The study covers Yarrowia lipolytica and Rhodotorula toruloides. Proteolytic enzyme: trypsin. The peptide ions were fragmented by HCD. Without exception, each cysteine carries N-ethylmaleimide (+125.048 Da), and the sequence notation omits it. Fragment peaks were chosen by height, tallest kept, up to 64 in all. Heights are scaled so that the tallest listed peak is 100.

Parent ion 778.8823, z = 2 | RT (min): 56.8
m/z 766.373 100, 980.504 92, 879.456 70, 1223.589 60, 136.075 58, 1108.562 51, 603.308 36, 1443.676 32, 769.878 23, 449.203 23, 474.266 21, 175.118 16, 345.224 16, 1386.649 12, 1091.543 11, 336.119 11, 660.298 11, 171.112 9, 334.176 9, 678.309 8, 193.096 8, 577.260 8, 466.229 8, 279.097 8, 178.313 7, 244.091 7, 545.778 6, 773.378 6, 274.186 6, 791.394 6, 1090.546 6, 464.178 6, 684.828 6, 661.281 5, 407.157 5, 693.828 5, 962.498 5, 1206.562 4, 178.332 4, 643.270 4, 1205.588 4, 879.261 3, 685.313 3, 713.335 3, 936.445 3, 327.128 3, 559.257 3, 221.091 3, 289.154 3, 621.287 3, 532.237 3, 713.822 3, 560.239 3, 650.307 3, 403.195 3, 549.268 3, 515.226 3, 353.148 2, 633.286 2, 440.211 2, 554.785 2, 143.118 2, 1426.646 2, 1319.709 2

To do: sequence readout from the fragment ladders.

In neutral form, the 2+ precursor at m/z 778.8823 has a mass of 1555.750 Da.

Series: y; read from: C-terminus; start: water plus a proton (19.018):
y1 175.118: +156.100 = R
y2 274.186: +99.068 = V
y3 345.224: +71.038 = A
y4 474.266: +129.042 = E
y5 603.308: +129.042 = E
y6 766.373: +163.065 = Y
y7 879.456: +113.083 = L/I
y8 980.504: +101.048 = T
y9 1108.562: +128.058 = Q
y10 1223.589: +115.027 = D
y11 1386.649: +163.060 = Y
y12 1443.676: +57.027 = G
From the final y ion to the full peptide (MH+): 113.08 = L/I

b series, reading in from the N-terminus, initial value a proton (1.007):
b2 171.112: +170.105 = possibly A + V, or G + L/I
b3 334.176: +163.064 = Y
b4 449.203: +115.027 = D
b5 577.260: +128.057 = Q
b6 678.309: +101.049 = T
b7 791.394: +113.085 = L/I

Result: IGYDQTLYEEAVR, 1555.752 Da (calculated). The masses do not tell L from I, so that choice is not read from the ladders.

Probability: 99%
Fragment matches:
y6+ 766.373
y8+ 980.504
y7+ 879.456
y10+ 1223.589
immonium Y 136.075
y9+ 1108.562
y5+ 603.308
y12+ 1443.676
parent-H2O++ 769.878
b4+ 449.203
y4+ 474.266
y1+ 175.118
y3+ 345.224
y11+ 1386.649
y9-NH3+ 1091.543
int GYD 336.119
b6-H2O+ 660.298
b2+ 171.112
b3+ 334.176
b6+ 678.309
int GY-CO 193.096
b5+ 577.260
int YD 279.097
int DQ 244.091
y9-H2O++ 545.778
b7-H2O+ 773.378
y2+ 274.186
b7+ 791.394
y9-H2O+ 1090.546
int GYDQ 464.178
y11-H2O++ 684.828
b6-NH3+ 661.281
int YDQ 407.157
y11++ 693.828
y8-H2O+ 962.498
y10-NH3+ 1206.562
y10-H2O+ 1205.588
y11-NH3++ 685.313
y12-H2O++ 713.335
b8-H2O+ 936.445
b5-H2O+ 559.257
int GY 221.091
y12-NH3++ 713.822
b5-NH3+ 560.239
a5+ 549.268
y9++ 554.785
a2+ 143.118
y12-NH3+ 1426.646